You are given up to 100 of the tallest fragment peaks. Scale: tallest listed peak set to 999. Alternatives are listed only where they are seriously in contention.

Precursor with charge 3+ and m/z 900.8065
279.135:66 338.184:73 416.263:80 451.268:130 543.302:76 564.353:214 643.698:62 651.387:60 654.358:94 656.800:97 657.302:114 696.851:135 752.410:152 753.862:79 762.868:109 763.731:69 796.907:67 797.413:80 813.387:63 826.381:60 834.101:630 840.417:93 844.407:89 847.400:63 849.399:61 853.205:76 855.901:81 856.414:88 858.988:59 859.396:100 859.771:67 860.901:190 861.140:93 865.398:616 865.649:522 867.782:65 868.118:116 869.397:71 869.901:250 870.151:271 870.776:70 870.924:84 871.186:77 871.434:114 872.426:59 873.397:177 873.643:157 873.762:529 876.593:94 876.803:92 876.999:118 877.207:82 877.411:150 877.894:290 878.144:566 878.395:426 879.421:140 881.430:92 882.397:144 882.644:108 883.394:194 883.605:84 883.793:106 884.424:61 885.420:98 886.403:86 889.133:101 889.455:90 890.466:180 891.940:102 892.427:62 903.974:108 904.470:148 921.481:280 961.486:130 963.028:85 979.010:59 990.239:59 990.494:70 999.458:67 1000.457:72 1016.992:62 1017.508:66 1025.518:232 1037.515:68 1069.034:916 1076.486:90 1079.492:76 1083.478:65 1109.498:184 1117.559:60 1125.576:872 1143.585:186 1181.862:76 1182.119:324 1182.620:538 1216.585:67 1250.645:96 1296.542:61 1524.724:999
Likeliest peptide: VTHLLSQDTLTVRAEDQVYDAAVR - 0.90
Mods: none
Monoisotopic mass: 2699.3879 Da
Precursor error: +3.6 ppm
Cleavages seen: 12 of 23
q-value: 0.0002
From protein: Kelch-like protein 7 (Klhl7, Q8BUL5)
Location: 190-213
Order not fixed by the main ion series: T9-L10, T11-V12, R13-D16, Q17-D20, A21-R24
Assignments: 1069.034 [y19^2], 1125.576 [y20^2], 834.101 [y22^3], 1182.620 [y21^2 iso1], 1182.119 [y21^2], 921.481 [y8], 1025.518 [y18^2], 564.353 [b5], 890.466 [b16^2], 904.470 [y16^2 iso1], 696.851 [y12^2], 961.486 [y17^2], 451.268 [b4], 868.118 [y23^3 iso1], 903.974 [y16^2], 1250.645 [y22^2], 416.263 [y4], 797.413 [y14^2 iso1], 338.184 [b3], 796.907 [y14^2], 867.782 [y23^3], 651.387 [b6]

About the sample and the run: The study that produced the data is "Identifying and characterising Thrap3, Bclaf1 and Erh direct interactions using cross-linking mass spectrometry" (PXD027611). The sample comes from Mus musculus. Conditions of this sample: strain: mouse embryonic stem cells; material: nuclear extract; treatment: DSSO cross-linking; extract: anti-ARID1A immunoprecipitation, high-pH reversed-phase fractionated. Digestion enzyme: trypsin. Instrument: Orbitrap Fusion Lumos, CID.